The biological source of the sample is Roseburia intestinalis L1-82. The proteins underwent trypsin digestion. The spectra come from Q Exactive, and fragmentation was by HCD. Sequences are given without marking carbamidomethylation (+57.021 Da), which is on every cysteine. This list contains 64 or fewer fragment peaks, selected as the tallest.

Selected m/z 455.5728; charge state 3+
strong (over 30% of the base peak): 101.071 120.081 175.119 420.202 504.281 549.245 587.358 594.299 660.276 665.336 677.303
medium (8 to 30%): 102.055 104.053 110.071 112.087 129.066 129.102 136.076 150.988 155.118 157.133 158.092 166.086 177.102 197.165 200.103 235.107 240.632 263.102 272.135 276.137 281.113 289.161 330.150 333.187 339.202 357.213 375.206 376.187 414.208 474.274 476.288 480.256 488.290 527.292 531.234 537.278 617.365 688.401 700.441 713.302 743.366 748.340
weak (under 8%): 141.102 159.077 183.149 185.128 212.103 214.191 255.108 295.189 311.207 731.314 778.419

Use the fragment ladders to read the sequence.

The precursor, m/z 455.5728 with charge state 3+, has neutral mass 1363.697 Da.

Start at 19.018 (water plus a proton) and follow the y series from the C-terminus:
y1 175.119: +156.101 = R
y2 289.161: +114.042 = N
y3 420.202: +131.041 = M
y4 549.245: +129.043 = E
y5 677.303: +128.058 = Q
y6 748.340: +71.037 = A
Gap between the last y ion and the whole peptide (MH+): 616.36 = a gap (residues unknown)

Take a proton (1.007) as the start and read the b series from the N-terminus:
b 357.213: +356.206 = a gap (residues unknown)
b 504.281: +147.068 = F
b 617.365: +113.084 = L/I
b 688.401: +71.036 = A

These singly charged ions give only part of the sequence: (356.206 Da)FLAQEMNR. L is written for L/I.

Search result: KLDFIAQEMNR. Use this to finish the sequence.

KLD weighs 356.206, for the gap of 356.206.
The peptide's calculated mass is 1363.692 Da.

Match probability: 99%
Fragment ions: 120.081 immonium F | 549.245 y4+ | 175.119 y1+ | 420.202 y3+ | 101.071 immonium Q | 504.281 b4+ | 660.276 y5-NH3+ | 677.303 y5+ | 617.365 b5+ | 748.340 y6+ | 330.150 y5-H2O++ | 272.135 y2-NH3+ | 289.161 y2+ | 104.053 immonium M | 376.187 int LDF | 102.055 immonium E | 158.092 y1-NH3+ | 476.288 a4+ | 200.103 int AQ | 357.213 b3+ | 688.401 b6+ | 112.087 immonium R-NH3 | 157.133 int IA-CO | 531.234 y4-H2O+ | 263.102 int DF | 235.107 int DF-CO | 339.202 b3-H2O+ | 731.314 y6-NH3+ | 214.191 a2+ | 185.128 int IA
Further peaks fit a co-eluting peptide: M(ox)KVVILAGGFGTR, charge 3, m/z 455.60; its peaks: 276.137 b2+ | 333.187 y3+ | 375.206 b3+ | 474.274 b4+ | 480.256 y4+ | 537.278 y5+ | 587.358 b5+ | 594.299 y6+ | 665.336 y7+ | 700.441 b6+ | 778.419 y8+